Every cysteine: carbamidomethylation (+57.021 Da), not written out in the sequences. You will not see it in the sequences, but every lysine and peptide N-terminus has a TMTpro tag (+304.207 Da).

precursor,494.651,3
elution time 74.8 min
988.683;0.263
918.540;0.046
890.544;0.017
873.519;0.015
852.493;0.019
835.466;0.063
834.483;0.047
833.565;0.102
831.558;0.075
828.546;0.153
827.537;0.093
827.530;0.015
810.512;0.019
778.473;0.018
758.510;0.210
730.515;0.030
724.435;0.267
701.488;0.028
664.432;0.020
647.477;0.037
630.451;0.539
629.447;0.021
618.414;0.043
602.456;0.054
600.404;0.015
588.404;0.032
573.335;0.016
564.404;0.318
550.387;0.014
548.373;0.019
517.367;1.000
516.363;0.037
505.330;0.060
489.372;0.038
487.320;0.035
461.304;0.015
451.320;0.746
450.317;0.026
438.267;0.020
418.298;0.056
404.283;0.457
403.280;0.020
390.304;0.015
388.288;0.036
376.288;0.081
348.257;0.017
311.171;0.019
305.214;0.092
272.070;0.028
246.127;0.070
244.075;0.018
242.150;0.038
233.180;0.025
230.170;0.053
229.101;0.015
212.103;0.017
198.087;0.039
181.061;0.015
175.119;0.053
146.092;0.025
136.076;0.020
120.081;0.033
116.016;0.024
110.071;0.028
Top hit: VLLQCLK
Confidence in the match: 0.99
Alternatives: -
Calculated mass: 1480.9297 Da
Share of listed intensity explained: 69%
Cleavages seen: 6 of 6
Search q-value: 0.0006
Precursor neutral mass: 1480.931 Da
Stretches of unproven order: none
Ion assignments:
988.683;0.263 <unassigned>
918.540;0.046 <b5>
890.544;0.017 <a5>
873.519;0.015 <unassigned>
852.493;0.019 <y4>
835.466;0.063 <y4-NH3>
834.483;0.047 <y4-H2O>
833.565;0.102 <unassigned>
831.558;0.075 <unassigned>
828.546;0.153 <unassigned>
827.537;0.093 <unassigned>
827.530;0.015 <unassigned>
810.512;0.019 <unassigned>
778.473;0.018 <unassigned>
758.510;0.210 <b4>
730.515;0.030 <a4>
724.435;0.267 <y3>
701.488;0.028 <unassigned>
664.432;0.020 <unassigned>
647.477;0.037 <unassigned>
630.451;0.539 <b3>
629.447;0.021 <unassigned>
618.414;0.043 <unassigned>
602.456;0.054 <a3>
600.404;0.015 <unassigned>
588.404;0.032 <unassigned>
573.335;0.016 <unassigned>
564.404;0.318 <y2>
550.387;0.014 <unassigned>
548.373;0.019 <unassigned>
517.367;1.000 <b2>
516.363;0.037 <unassigned>
505.330;0.060 <unassigned>
489.372;0.038 <a2>
487.320;0.035 <unassigned>
461.304;0.015 <unassigned>
451.320;0.746 <y1>
450.317;0.026 <unassigned>
438.267;0.020 <unassigned>
418.298;0.056 <unassigned>
404.283;0.457 <b1>
403.280;0.020 <unassigned>
390.304;0.015 <unassigned>
388.288;0.036 <unassigned>
376.288;0.081 <a1>
348.257;0.017 <unassigned>
311.171;0.019 <unassigned>
305.214;0.092 <tag ion>
272.070;0.028 <unassigned>
246.127;0.070 <unassigned>
244.075;0.018 <unassigned>
242.150;0.038 <internal LQ>
233.180;0.025 <unassigned>
230.170;0.053 <unassigned>
229.101;0.015 <unassigned>
212.103;0.017 <unassigned>
198.087;0.039 <unassigned>
181.061;0.015 <unassigned>
175.119;0.053 <unassigned>
146.092;0.025 <unassigned>
136.076;0.020 <unassigned>
120.081;0.033 <unassigned>
116.016;0.024 <unassigned>
110.071;0.028 <unassigned>

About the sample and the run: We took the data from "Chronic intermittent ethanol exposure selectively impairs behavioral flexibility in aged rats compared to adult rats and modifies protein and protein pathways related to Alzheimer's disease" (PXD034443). The sample is from Rattus norvegicus. Sample details: material: hippocampus; time: young adult (8 weeks old at start); tmt mix: ethanol gavage and water gavage rats; fraction: 24. Proteins were subjected to digestion with trypsin. Spectrometer: Q Exactive HF.